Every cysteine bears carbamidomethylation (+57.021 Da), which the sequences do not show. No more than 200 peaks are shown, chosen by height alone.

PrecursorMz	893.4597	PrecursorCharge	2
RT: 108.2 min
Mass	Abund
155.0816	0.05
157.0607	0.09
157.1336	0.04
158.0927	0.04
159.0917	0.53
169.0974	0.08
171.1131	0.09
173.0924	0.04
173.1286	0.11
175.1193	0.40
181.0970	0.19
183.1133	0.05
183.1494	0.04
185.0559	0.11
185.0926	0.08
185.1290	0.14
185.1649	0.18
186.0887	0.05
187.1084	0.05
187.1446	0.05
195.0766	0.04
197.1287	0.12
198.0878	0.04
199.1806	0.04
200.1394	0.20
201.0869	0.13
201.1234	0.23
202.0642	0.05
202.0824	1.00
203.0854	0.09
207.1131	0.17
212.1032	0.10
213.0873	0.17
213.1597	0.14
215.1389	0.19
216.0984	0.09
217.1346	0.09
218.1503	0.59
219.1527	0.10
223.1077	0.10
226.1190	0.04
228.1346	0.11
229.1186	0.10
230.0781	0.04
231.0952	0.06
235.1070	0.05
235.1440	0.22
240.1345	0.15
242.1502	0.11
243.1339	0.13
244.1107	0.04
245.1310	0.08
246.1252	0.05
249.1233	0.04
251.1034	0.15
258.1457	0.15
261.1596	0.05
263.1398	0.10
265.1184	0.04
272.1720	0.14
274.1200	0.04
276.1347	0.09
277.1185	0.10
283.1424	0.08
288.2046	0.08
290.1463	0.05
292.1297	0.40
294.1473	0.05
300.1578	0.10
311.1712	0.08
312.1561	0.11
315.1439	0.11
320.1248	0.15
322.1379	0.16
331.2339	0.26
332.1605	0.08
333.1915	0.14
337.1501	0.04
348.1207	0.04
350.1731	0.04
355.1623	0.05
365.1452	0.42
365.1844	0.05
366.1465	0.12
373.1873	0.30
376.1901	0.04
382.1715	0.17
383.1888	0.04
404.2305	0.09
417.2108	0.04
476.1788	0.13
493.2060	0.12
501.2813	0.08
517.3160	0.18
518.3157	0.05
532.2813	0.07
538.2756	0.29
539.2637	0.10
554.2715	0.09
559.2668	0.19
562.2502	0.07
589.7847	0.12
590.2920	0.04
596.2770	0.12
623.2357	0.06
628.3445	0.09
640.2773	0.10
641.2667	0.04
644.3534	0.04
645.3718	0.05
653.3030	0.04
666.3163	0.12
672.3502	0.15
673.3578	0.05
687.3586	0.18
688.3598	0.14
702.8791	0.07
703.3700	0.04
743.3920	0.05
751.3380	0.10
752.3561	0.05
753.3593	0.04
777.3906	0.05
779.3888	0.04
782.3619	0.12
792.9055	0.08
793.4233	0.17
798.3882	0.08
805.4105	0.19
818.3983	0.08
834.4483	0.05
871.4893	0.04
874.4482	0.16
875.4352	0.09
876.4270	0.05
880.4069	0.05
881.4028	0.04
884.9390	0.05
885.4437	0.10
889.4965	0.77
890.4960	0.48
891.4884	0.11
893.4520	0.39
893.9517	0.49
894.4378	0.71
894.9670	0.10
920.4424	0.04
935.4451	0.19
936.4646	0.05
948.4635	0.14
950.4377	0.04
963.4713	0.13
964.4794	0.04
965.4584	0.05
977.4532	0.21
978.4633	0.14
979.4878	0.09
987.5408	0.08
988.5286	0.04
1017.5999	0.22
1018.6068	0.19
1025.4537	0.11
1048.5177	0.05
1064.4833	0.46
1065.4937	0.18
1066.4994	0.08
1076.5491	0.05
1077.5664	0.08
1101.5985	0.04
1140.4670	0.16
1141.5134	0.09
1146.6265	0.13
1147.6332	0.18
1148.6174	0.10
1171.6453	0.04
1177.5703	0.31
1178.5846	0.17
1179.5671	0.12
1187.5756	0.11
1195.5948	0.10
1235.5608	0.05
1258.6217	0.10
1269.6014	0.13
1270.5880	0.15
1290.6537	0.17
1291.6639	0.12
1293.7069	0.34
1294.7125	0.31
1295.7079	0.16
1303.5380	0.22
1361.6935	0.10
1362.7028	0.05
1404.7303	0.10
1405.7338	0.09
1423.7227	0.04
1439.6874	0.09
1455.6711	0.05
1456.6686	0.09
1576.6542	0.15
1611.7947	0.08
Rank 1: SNYQFEKPFQWLAK (99%)
Theoretical neutral mass: 1784.8886 Da
Error: +9.1 ppm
Matched intensity: 39%
Measured neutral mass: 1784.905 Da
Peak assignments: {"202.0824": "b2+", "889.4965": "y7+", "218.1503": "y2+", "159.0917": "imm(W)", "893.9517": "precursor++ iso1", "890.4960": "y7+ iso1", "365.1452": "b3+", "893.4520": "precursor++", "1293.7069": "y10+", "1294.7125": "y10+ iso1", "373.1873": "int PFQ", "331.2339": "y3+", "201.1234": "y2-NH3+", "1017.5999": "y8+", "977.4532": "b8-NH3+", "200.1394": "y2-H2O+", "1018.6068": "y8+ iso1", "559.2668": "int PFQW", "1147.6332": "y9+ iso1", "517.3160": "y4+", "1295.7079": "y10+ iso2", "672.3502": "int PFQWL", "978.4633": "b8-NH3+ iso1", "1269.6014": "b10+", "1146.6265": "y9+", "476.1788": "b4-NH3+", "493.2060": "b4+", "366.1465": "b3+ iso1", "185.0559": "b2-NH3+", "219.1527": "y2+ iso1", "885.4437": "precursor-NH3++ iso1", "1404.7303": "y11-NH3+", "640.2773": "b5+", "203.0854": "b2+ iso1", "628.3445": "y5-NH3+", "1141.5134": "b9+", "1405.7338": "y11-NH3+ iso1", "792.9055": "y12++", "501.2813": "int KPFQ", "702.8791": "y11-NH3++", "645.3718": "y5+", "884.9390": "precursor-NH3++", "673.3578": "int PFQWL iso1", "1455.6711": "b11+", "518.3157": "y4+ iso1", "743.3920": "int PFQWLA", "337.1501": "a3+", "348.1207": "b3-NH3+"}

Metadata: The digest was prepared with trypsin. MS/MS acquired on Q Exactive.